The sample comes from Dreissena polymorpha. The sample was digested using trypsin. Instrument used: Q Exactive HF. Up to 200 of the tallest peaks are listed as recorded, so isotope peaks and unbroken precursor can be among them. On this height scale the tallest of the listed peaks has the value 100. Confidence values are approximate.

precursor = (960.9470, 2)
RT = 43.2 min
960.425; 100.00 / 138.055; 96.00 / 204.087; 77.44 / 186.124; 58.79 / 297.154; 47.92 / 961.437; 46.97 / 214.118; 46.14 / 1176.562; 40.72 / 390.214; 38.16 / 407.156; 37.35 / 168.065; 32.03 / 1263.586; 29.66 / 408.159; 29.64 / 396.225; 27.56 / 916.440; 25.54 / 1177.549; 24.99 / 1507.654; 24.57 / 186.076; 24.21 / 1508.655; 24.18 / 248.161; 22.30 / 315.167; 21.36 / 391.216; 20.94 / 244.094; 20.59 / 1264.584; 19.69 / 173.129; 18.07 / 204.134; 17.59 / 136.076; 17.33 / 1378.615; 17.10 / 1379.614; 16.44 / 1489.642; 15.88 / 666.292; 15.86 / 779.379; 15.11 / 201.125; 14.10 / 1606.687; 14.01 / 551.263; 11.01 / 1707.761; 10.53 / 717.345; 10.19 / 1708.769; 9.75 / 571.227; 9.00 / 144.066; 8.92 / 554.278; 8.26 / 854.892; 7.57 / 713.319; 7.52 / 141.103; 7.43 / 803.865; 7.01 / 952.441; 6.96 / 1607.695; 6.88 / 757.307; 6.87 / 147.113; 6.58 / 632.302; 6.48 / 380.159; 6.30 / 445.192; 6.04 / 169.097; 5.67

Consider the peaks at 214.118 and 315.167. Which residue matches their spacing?
Observed 101.049, residue mass 101.048, matched to threonine (T).

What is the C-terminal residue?
K, that is, lysine.

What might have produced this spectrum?
NVTVEDSPYHIDSSETK
Probability correct: 0.99

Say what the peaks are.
{"136.076": "imm(Y)", "147.113": "y1", "173.129": "int(VT-CO)", "186.124": "a2", "201.125": "int(VT)", "214.118": "b2", "248.161": "y2", "297.154": "b3-H2O", "315.167": "b3", "396.225": "b4-H2O", "445.192": "int(TVED)", "551.263": "y5", "632.302": "y11++", "666.292": "y6", "779.379": "y7", "803.865": "y14++", "916.440": "y8", "952.441": "parent-NH3++", "1176.562": "y10", "1263.586": "y11", "1264.584": "y11 isotope", "1378.615": "y12", "1379.614": "y12 isotope", "1489.642": "y13-H2O", "1507.654": "y13", "1508.655": "y13 isotope", "1707.761": "y15", "1708.769": "y15 isotope"}